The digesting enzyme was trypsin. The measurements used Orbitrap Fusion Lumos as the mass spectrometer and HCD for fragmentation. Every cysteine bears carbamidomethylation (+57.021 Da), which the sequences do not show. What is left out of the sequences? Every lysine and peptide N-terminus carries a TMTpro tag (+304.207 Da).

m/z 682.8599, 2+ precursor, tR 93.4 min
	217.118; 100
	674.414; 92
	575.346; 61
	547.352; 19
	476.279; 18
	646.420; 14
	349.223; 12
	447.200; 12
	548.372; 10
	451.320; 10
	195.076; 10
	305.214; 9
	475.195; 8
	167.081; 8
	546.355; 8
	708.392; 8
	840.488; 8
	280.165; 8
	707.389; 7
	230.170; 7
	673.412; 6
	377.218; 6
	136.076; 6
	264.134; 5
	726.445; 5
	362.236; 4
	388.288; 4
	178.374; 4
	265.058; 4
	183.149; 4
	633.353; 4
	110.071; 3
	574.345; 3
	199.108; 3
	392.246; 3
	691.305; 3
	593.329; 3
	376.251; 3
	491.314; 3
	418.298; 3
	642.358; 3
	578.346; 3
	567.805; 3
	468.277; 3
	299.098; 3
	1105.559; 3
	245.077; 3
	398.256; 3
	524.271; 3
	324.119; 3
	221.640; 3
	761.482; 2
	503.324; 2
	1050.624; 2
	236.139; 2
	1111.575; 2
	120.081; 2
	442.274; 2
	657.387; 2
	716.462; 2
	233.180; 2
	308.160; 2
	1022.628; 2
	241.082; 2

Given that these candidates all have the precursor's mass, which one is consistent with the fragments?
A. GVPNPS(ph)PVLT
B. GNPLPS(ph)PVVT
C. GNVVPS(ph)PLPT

C, that is, GNVVPS(ph)PLPT. How many b and y ions does each candidate match? 1 for A, 2 for B and 6 for C.

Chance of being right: 0.99
Fragment annotation: 199.108 -> y2-18 | 217.118 -> y2 | 265.058 -> int(PS(ph)) | 305.214 -> intact tag | 362.236 -> b1 | 475.195 -> int(PS(ph)PL) | 476.279 -> b2 | 547.352 -> a3 | 575.346 -> b3 | 593.329 -> y6-98 | 646.420 -> a4 | 657.387 -> b4-17 | 674.414 -> b4 | 691.305 -> y6 | 840.488 -> b6-98 | 1050.624 -> b8-98